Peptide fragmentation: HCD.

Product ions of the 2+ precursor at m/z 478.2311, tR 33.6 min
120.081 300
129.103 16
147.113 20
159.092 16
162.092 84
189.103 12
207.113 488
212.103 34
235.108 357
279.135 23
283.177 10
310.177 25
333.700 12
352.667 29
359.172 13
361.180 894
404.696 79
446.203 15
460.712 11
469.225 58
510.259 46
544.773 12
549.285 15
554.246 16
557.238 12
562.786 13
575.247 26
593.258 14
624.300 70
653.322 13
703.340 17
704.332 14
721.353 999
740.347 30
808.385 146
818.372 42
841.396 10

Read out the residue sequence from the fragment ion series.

The precursor m/z of 478.2311 at charge 2+ translates to a neutral mass of 954.448 Da.

Reading the y ions from the C-terminus, with water plus a proton (19.018) as the start:
y1 147.113: +128.095 = K
y 510.259: +363.146 = unidentified residues
y 624.300: +114.041 = N
y 721.353: +97.053 = P
y 808.385: +87.032 = S
Taking the last y ion from MH+ leaves 147.07 = F

b ions, from the N-terminus, starting at a proton (1.007):
b2 235.108: +234.101 = maybe A + Y, or F + S, or H + P; order not shown
b4 446.203: +211.095 = maybe N + P; order not shown

Putting the steps together: FSPN<363.146>K. This is not a full sequence.

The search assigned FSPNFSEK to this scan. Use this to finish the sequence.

363.146 Da is FSE, whose residues add up to 363.143.
Peptide mass: 954.445 Da (calculated).

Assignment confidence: 0.99
Peak labels:
ion	m/z
y1	147.113
y4	510.259
y5	624.300
y6	721.353
y6^2+	361.180
y7	808.385
y7^2+	404.696
b2	235.108
b4	446.203
y1-H2O	129.103
y6-H2O	703.340
y6-NH3	704.332
y6-NH3^2+	352.667
a2	207.113
precursor-H2O^2+	469.225
int. PN	212.103
int. PNF	359.172
int. PNFSE	575.247
Imm-F	120.081